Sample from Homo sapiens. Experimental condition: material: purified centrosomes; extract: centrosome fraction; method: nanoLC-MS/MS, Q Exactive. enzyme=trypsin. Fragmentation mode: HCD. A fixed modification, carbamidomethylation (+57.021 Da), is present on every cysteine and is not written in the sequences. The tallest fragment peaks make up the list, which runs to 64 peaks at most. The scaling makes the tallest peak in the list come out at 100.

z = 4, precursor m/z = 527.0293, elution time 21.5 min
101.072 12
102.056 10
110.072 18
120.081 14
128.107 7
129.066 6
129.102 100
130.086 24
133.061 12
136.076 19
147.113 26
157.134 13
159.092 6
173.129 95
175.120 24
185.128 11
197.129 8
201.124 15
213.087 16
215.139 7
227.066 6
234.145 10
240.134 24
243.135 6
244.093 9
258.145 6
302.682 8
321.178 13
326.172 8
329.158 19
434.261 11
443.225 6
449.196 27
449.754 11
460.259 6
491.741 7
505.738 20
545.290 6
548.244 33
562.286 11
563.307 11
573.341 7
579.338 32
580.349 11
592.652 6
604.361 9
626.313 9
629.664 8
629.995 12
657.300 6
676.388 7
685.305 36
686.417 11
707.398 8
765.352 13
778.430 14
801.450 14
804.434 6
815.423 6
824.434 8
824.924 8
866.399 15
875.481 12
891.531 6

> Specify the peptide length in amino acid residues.
It contains 18 residues.

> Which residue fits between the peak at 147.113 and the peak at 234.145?
A difference of 87.032 is observed; it matches serine (S), residue mass 87.032.

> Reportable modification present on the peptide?
None.

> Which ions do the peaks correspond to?
ion	m/z
y1 +K	147.11
y2 +S	234.15
y3 +S	321.18
y4 +L	434.26
y5 +E	563.31
y6 +L	676.39
y8 +AQ	875.48
y14++	824.43
y15+++ +K	592.65
b2 +SI	201.12
y1-H2O	129.10
y1-NH3	130.09
y5-H2O	545.29
y14-H2O++	815.42
a2	173.13
immonium Q	101.07
immonium E	102.06

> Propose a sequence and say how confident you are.
SIEKEEEEKKAQLELSSK
Conf.: firm
Other contenders: none